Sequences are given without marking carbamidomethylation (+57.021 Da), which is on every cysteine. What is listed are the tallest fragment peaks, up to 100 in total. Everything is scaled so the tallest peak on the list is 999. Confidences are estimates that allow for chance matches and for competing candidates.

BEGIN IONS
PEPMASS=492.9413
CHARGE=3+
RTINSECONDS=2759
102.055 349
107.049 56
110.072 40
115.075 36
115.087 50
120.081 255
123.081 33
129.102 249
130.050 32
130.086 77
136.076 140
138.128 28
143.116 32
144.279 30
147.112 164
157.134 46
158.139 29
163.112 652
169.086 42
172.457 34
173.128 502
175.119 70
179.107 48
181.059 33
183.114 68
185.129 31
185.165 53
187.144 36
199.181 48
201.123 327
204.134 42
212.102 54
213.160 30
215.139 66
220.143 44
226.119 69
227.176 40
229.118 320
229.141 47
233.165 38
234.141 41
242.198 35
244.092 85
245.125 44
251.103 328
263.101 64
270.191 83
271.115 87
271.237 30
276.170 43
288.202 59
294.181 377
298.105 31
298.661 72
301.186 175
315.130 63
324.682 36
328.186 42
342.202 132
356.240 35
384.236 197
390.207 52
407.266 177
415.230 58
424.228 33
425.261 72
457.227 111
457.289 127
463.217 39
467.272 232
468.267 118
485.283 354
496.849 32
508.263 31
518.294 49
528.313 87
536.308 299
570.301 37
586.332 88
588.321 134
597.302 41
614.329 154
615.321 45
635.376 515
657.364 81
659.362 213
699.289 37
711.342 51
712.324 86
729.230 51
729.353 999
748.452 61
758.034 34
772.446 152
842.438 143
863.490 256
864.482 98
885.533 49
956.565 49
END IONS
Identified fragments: [(147.112, "y1 +K"), (294.181, "y2 +F"), (407.266, "y3 +I"), (204.134, "y3++"), (536.308, "y4 +E"), (635.376, "y5 +V"), (748.452, "y6 +I"), (863.490, "y7 +D"), (270.191, "b2 +RL"), (384.236, "b3 +N"), (485.283, "b4 +T"), (614.329, "b5 +E"), (729.353, "b6 +D"), (842.438, "b7 +I"), (129.102, "y1-H2O"), (130.086, "y1-NH3"), (276.170, "y2-H2O"), (518.294, "y4-H2O"), (467.272, "b4-H2O"), (234.141, "b4-H2O++"), (597.302, "b5-NH3"), (298.661, "b5-H2O++"), (711.342, "b6-H2O"), (712.324, "b6-NH3"), (242.198, "a2"), (356.240, "a3"), (457.289, "a4"), (586.332, "a5"), (185.165, "IV-CO internal"), (201.123, "DI-CO internal"), (213.160, "IV internal"), (229.118, "DI internal"), (328.186, "DIV internal"), (342.202, "IVE internal"), (457.227, "EDIV internal"), (102.055, "immonium E"), (120.081, "immonium F")]
Peptide candidates:
1. RLNTEDIVEIFK (prob. 99%)
Modifications: none; Molecular formula: C66H109N17O21; Precursor error: +2.5 ppm; Intensity explained: 57%; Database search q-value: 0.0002; Neutral mass: 1475.802 Da; Order not shown by the fragments: R1-L2

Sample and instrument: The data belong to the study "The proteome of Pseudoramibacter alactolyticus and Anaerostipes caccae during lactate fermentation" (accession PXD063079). Species in the dataset: Anaerostipes caccae and Pseudoramibacter alactolyticus. Sample details: material: cells; time: mid-exponential phase. Digestion enzyme: trypsin. The mass spectrometer used was Q Exactive, with HCD as the fragmentation method.